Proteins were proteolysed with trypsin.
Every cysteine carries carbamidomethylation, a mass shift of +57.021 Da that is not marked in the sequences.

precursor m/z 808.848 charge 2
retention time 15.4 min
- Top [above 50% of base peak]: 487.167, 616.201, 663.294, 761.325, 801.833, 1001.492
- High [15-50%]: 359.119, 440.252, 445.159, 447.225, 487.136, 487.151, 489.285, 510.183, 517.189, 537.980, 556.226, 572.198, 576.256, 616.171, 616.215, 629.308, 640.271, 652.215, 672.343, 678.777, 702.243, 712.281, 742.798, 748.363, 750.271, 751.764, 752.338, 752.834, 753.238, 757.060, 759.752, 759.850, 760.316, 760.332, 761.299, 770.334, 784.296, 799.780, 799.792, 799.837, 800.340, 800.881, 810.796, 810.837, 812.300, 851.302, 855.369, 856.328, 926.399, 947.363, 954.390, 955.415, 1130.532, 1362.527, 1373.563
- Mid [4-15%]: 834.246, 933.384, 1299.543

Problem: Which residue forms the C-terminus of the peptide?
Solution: That is lysine (K).

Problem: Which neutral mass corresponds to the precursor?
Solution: M = (m/z − 1.00728) × 2 = 1615.681 Da.

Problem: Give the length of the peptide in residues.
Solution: Peptide length = 14 residues.

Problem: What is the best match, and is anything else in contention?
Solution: DKY[Phospho]EPAAVSEQGDK
Assignment confidence: 0.99

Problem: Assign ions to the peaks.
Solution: 447.225 = y4 | 576.256 = y5 | 663.294 = y6 | 1001.492 = y10 | 1130.532 = y11 | 1373.563 = y12 | 487.151 = b3 | 616.201 = b4 | 784.296 = b6 | 954.390 = b8 | 678.777 = y12-NH3++ | 926.399 = a8 | 759.850 = precursor-H3PO4++ | 799.837 = precursor-H2O++ | 800.340 = precursor-NH3++

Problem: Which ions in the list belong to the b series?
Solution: b3, b4, b6 and b8.